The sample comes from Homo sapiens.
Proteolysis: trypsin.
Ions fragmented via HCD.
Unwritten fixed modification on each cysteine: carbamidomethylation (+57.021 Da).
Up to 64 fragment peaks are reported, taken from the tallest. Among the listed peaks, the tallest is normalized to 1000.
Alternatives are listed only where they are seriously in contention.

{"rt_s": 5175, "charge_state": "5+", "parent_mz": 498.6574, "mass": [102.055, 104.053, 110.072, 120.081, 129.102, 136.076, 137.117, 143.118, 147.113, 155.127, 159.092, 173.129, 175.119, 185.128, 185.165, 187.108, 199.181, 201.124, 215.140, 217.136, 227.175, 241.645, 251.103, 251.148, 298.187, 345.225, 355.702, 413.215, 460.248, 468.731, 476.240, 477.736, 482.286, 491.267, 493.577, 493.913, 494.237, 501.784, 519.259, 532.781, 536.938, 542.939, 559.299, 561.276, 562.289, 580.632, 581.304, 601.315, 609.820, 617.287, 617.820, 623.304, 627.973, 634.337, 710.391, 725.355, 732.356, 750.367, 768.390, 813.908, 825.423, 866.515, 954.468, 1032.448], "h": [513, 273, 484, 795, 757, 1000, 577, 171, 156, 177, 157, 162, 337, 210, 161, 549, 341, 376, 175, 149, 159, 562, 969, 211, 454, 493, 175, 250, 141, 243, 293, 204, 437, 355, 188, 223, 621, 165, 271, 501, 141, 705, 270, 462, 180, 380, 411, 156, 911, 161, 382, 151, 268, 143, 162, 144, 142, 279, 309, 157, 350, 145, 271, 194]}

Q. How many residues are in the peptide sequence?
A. 21 amino acid residues.

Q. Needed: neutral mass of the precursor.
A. The neutral mass is 2488.251 Da, from (m/z − 1.00728) × 5.

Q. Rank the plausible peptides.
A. VKYETELAMRQSVEN(deam)DIHGLR
Conf.: very strong

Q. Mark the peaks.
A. {"102.06": "imm(E)", "104.05": "imm(M)", "110.07": "imm(H)", "136.08": "imm(Y)", "175.12": "y1", "241.65": "y4²⁺", "298.19": "y5²⁺", "345.23": "y3", "355.70": "y6²⁺", "413.22": "y7²⁺", "468.73": "y8-H2O²⁺", "477.74": "y8²⁺", "482.29": "y4", "519.26": "y13³⁺", "542.94": "y14³⁺", "580.63": "y15³⁺", "710.39": "y6", "732.36": "b6-H2O", "750.37": "b6", "813.91": "y14²⁺", "825.42": "y7", "954.47": "y8"}